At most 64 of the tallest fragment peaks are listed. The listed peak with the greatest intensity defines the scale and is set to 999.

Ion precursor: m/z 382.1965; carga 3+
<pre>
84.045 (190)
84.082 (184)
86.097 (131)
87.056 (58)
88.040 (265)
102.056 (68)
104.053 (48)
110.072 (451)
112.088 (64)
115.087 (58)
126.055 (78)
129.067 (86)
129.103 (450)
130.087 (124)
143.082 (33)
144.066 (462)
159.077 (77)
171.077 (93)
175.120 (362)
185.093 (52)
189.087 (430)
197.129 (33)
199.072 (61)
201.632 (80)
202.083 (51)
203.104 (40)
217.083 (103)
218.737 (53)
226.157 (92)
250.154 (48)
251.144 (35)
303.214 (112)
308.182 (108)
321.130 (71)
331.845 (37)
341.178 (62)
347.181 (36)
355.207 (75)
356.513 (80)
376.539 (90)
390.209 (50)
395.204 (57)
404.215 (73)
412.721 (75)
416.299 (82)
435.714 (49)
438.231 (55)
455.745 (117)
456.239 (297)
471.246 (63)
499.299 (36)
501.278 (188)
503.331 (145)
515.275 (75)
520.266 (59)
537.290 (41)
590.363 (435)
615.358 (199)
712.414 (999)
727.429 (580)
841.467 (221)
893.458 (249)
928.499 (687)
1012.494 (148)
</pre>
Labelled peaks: 84.082 immonium K-NH3, 86.097 immonium L/I, 87.056 immonium N, 88.040 a1, 110.072 immonium H, 112.088 immonium R-NH3, 175.120 y1, 189.087 a2, 199.072 b2-H2O, 202.083 int(SN), 217.083 b2, 303.214 y2, 355.207 y6-H2O 2+, 412.721 y7-NH3 2+, 416.299 y3, 455.745 y8-H2O 2+, 456.239 y8-NH3 2+, 503.331 y4, 515.275 y9 2+, 590.363 y5, 727.429 y6, 841.467 y7, 928.499 y8
Candidate sequences: {"DTSNHSSLKR": "99%"}
PTMs: none
Elemental formula: C45H77N17O18
Share of listed intensity explained: 51%
Protein match: ARF GTPase-activating protein GIT2 (GIT2, Q14161)
Species: Homo sapiens
Precursor neutral mass: 1143.568 Da
Residues whose order the peaks leave open: none

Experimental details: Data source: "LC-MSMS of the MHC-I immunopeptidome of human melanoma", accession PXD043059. Biological source: Homo sapiens. Conditions of this sample: extract: MHC class I immunoprecipitated peptides. No enzymatic digestion preceded the measurement of these peptides. Recorded on orbitrap.